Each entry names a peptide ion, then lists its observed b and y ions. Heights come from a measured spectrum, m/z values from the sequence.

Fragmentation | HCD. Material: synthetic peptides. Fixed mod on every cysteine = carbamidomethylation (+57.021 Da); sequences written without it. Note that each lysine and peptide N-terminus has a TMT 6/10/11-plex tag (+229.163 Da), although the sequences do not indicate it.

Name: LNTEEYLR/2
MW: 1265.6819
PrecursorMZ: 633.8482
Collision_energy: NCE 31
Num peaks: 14
175.119 89 y1
288.203 5 y2
343.254 30 b1
451.266 52 y3
457.297 14 b2
558.345 9 b3
580.309 41 y4
687.387 46 b4
709.352 6 y5
810.399 11 y6
816.430 100 b5
924.442 38 y7
979.493 77 b6
1092.578 42 b7

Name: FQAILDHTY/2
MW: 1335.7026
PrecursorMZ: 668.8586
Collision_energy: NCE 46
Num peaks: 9
182.081 7 y1
283.129 3 y2
377.239 34 b1
420.188 1 y3
505.297 84 b2
576.334 100 b3
689.418 36 b4
802.502 9 b5
917.529 21 b6

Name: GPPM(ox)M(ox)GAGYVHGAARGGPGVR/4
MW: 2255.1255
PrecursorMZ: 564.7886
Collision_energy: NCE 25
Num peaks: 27
175.119 2 y1
287.192 8 b1
345.525 5 y11^3
378.548 2 y12^3
384.244 13 b2
432.902 2 y13^3
449.254 8 y10^2
451.909 8 y14^3
475.588 3 y15^3
494.596 4 y16^3
517.784 21 y11^2
543.607 13 y17^3
567.318 21 y12^2
628.333 29 b4
648.850 17 y13^2
677.360 100 y14^2
680.323 1 b11^2
712.879 28 y15^2
741.390 54 y16^2
775.368 2 b5
814.907 32 y17^2
832.389 3 b6
888.425 3 y18^2
903.427 2 b7
960.448 4 b8
1123.511 2 b9
1222.580 1 b10

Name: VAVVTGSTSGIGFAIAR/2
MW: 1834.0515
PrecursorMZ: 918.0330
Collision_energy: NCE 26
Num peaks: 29
175.119 23 y1
246.156 8 y2
329.239 81 b1
359.240 4 y3
400.276 65 b2
430.277 5 y4
499.344 100 b3
598.413 82 b4
634.367 15 y6
699.460 40 b5
756.482 14 b6
804.473 11 y8
843.514 13 b7
891.505 19 y9
944.561 9 b8
992.552 17 y10
1031.593 7 b9
1079.584 14 y11
1088.615 9 b10
1136.606 44 y12
1201.699 14 b11
1237.654 75 y13
1258.720 4 b12
1336.722 74 y14
1405.789 4 b13
1435.790 37 y15
1476.826 6 b14
1506.828 60 y16
1589.910 4 b15